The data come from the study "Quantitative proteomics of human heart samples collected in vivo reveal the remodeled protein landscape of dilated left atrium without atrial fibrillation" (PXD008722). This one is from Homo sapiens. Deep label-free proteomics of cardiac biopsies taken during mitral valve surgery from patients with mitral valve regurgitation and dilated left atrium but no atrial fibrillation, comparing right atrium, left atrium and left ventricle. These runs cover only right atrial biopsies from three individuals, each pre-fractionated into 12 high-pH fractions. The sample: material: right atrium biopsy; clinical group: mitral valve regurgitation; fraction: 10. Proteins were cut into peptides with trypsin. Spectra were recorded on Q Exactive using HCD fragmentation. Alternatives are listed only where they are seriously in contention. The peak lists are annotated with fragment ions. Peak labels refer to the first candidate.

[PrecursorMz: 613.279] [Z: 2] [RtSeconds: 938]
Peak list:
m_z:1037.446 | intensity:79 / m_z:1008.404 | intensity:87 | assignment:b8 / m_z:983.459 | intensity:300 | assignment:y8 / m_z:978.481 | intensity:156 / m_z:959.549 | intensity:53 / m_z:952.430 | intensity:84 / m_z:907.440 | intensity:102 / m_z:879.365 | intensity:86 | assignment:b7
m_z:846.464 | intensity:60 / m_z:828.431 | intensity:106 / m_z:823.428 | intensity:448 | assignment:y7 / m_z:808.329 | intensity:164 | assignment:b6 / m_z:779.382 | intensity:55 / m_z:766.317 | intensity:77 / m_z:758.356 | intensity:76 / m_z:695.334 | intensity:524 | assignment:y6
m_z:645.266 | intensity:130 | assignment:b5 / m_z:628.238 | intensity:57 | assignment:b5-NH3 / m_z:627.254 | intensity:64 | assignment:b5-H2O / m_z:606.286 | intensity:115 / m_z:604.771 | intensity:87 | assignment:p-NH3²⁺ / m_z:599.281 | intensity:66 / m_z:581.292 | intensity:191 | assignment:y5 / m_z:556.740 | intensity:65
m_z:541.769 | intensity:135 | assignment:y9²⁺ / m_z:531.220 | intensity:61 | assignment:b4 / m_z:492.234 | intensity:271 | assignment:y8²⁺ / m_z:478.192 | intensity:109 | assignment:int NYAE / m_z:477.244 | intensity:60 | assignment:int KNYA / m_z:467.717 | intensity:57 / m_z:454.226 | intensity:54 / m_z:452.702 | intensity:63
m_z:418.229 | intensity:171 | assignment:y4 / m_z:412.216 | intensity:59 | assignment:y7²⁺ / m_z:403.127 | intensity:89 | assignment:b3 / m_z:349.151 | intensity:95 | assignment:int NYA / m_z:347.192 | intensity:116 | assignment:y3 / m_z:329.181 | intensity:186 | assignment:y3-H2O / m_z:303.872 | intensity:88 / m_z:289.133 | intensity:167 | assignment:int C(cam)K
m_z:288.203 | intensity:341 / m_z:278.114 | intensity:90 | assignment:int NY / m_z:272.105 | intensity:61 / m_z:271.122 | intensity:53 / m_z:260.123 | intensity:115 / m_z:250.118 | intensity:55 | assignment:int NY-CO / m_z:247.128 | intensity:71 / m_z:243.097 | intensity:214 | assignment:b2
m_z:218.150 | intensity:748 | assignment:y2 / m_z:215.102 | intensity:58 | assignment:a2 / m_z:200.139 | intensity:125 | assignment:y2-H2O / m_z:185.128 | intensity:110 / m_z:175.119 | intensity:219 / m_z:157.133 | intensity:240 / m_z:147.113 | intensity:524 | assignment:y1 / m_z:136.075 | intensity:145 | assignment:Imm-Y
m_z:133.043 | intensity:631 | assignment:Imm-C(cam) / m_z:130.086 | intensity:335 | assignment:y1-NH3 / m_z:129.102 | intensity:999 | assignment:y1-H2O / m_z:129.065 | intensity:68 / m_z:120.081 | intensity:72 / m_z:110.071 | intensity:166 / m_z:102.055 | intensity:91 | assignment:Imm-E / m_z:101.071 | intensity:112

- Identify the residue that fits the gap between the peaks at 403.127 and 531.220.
  For a gap of 128.093, the match is lysine (K), with residue mass 128.095.

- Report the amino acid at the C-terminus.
  Lysine, i.e. K.

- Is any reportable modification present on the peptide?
  Yes (formylation on the N-terminus and carbamidomethylation on C3).

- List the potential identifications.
  (fo)-DVC(cam)KNYAEAK
Certainty: 90%
Alternative assignments: n/a

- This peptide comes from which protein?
  Albumin (ALB, P02768), residues 338 to 347.

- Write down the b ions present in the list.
  b2, b3, b4, b5, b6, b7 and b8.

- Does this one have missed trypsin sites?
  Missed after K4; count 1.